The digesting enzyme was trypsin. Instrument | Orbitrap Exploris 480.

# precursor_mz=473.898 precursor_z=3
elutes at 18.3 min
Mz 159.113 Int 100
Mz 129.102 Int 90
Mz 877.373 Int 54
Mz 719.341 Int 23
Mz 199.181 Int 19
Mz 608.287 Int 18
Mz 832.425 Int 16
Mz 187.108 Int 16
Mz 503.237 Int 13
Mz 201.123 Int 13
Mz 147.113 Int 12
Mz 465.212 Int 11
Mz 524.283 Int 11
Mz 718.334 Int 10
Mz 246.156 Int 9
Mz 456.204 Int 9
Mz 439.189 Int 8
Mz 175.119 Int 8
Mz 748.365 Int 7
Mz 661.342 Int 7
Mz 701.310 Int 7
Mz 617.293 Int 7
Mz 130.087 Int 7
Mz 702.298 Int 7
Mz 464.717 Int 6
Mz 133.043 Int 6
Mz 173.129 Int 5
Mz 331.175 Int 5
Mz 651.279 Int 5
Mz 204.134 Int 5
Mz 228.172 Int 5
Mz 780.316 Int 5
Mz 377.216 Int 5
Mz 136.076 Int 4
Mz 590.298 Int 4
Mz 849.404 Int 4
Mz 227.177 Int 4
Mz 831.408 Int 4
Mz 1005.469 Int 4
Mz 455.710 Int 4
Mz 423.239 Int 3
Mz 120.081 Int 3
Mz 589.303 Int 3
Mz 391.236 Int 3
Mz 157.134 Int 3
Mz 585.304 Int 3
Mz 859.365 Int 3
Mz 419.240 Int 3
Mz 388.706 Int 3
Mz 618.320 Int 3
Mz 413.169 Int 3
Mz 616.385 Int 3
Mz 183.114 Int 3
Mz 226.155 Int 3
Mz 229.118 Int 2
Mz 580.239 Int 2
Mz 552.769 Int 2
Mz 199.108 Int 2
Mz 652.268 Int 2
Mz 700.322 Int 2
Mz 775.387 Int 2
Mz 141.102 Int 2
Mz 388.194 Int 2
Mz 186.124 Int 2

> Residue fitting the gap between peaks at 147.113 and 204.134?
Observed difference: 57.021. Matching residue: glycine (G). Residue mass: 57.021.

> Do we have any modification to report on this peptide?
Yes, specifically carbamidomethylation on C10.

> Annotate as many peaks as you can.
mz,ion
147.113,y1
204.134,y2
465.212,y4
580.239,y5
651.279,y6
780.316,y7
877.373,y8
439.189,y8++
1005.469,y9
503.237,y9++
552.769,y10++
617.293,y11++
187.108,b2
129.102,y1-H2O
130.087,y1-NH3
186.124,y2-H2O
859.365,y8-H2O
608.287,y11-H2O++
159.113,a2
201.123,internal VE-CO
226.155,internal KP
228.172,internal VK
229.118,internal VE
413.169,internal PEAD
133.043,imm. C(cam)

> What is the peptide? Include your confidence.
SVEVKPEADC(cam)TGK [very high]